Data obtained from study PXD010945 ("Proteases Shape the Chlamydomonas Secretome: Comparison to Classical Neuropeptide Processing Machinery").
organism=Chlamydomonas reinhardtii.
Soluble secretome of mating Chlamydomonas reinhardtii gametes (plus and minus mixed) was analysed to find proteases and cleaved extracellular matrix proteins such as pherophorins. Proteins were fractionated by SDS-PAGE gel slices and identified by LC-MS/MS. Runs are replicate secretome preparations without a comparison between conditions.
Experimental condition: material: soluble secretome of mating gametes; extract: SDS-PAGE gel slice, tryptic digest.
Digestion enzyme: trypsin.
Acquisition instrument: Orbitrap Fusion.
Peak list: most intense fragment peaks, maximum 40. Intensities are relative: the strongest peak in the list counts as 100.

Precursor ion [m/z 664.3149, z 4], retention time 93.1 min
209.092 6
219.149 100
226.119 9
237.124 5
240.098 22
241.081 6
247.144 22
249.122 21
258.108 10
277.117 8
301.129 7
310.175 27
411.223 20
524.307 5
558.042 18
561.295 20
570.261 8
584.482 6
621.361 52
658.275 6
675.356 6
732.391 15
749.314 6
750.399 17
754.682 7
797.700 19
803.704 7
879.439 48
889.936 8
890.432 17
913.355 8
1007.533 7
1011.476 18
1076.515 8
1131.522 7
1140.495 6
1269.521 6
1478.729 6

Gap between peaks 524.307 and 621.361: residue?
Subtraction gives 97.054, which matches the residue mass of proline (P) (97.053).

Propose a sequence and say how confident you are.
VFEQEGWHYELDNKEEPLTYK
ID confidence: firm, 99%
Next best: none

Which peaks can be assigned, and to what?
a2 (219.149), int(EQ-H2O) (240.098), b2 (247.144), int(FE-CO) (249.122), int(EQ) (258.108), int(FE) (277.117), int(HY) (301.129), y2 (310.175), y3 (411.223), y4 (524.307), y9++ (561.295), y5 (621.361), y11++ (675.356), y6-H2O (732.391), y6 (750.399), y7 (879.439), y14++ (889.936), y14++ M+1 (890.432), y8 (1007.533), y16++ (1011.476), y18-NH3++ (1131.522), y12 (1478.729)

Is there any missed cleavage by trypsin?
Cleavage was missed after K14, for a total of 1.

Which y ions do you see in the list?
y2, y3, y4, y5, y6, y7, y8, y9, y11, y12, y14 and y16.